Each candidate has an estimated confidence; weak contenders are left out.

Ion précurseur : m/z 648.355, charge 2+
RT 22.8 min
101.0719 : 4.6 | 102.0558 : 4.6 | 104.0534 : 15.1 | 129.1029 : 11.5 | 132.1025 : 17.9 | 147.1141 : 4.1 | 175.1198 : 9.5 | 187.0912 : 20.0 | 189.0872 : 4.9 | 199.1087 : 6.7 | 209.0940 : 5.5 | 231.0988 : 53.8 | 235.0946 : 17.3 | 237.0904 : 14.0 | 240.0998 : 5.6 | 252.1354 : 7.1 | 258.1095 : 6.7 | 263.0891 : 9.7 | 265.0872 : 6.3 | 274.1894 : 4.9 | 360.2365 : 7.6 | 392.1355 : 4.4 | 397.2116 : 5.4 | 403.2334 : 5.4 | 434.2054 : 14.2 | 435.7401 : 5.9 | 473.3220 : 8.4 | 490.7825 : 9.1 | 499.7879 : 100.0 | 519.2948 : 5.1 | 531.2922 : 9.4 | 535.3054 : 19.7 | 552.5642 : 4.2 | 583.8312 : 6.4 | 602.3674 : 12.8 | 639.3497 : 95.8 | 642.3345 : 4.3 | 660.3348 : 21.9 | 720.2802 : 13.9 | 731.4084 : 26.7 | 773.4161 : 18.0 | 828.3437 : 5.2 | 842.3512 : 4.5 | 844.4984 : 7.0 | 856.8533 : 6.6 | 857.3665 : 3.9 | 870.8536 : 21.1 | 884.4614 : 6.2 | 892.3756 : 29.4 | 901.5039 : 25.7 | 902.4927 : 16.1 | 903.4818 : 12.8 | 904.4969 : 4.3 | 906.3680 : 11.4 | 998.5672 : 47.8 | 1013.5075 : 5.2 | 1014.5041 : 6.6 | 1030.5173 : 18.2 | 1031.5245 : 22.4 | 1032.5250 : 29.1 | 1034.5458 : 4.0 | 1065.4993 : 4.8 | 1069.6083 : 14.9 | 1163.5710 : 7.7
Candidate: EPAPGLEELGRK
Probability: 99%
Other candidates: none
Mods: none
Monoisotopic mass: 1294.6881 Da
Backbone bonds with an ion: 10 of 11
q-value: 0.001
Neutral mass: 1294.695 Da
Specificity: one end was not made by the enzyme
Order taken from the database: G10-R11
Annotation:
| m/z | ion |
|---|---|
| 499.7879 | y9^2+ |
| 639.3497 | precursor-H2O^2+ |
| 998.5672 | y9 |
| 731.4084 | y6 |
| 901.5039 | y8 |
| 535.3054 | y10^2+ |
| 1069.6083 | y10 |
| 434.2054 | b5-H2O |
| 602.3674 | y5 |
| 129.1029 | y1-H2O |
| 490.7825 | y9-H2O^2+ |
| 473.3220 | y4 |
| 360.2365 | y3 |
| 844.4984 | y7 |
| 199.1087 | a2 |
| 583.8312 | y11^2+ |
| 209.0940 | b2-H2O |
| 397.2116 | PGLE internal |
| 102.0558 | a1 |
| 147.1141 | y1 |

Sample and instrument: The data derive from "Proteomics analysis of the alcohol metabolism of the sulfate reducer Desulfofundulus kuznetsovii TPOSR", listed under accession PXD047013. Sampled organism(s): Desulfofundulus sp. TPOSR. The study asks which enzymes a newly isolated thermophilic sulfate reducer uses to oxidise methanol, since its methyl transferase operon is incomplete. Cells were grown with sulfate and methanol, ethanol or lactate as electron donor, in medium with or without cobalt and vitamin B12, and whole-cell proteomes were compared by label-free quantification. Experimental condition: strain: TPOSR (DSM 110707); genome: GCF_011393055.1; material: cells; treatment: methanol (20 mM) as electron donor; time: mid-exponential phase. Protease: trypsin. Instrument and fragmentation method: Orbitrap Exploris 480, HCD.